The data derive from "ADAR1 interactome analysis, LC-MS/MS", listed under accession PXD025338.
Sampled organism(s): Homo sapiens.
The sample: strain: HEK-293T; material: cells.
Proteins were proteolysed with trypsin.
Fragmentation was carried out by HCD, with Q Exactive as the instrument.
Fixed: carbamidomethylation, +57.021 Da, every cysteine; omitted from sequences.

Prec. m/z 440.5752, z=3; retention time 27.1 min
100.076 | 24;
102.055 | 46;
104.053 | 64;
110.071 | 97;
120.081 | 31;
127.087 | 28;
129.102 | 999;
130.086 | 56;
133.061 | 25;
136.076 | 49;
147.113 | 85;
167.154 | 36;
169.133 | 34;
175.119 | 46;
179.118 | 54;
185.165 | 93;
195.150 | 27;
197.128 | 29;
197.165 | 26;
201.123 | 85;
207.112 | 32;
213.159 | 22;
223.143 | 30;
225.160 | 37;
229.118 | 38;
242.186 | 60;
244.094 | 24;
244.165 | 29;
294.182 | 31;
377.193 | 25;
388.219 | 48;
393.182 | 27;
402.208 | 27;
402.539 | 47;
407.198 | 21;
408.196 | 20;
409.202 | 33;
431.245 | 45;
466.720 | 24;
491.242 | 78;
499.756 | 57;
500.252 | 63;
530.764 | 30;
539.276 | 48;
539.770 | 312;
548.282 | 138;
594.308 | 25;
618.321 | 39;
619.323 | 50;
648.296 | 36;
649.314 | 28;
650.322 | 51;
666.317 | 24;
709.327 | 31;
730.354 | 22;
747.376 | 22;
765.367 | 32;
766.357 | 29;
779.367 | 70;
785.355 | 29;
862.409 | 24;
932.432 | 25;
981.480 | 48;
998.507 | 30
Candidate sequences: unassigned
Neutral mass: 1318.704 Da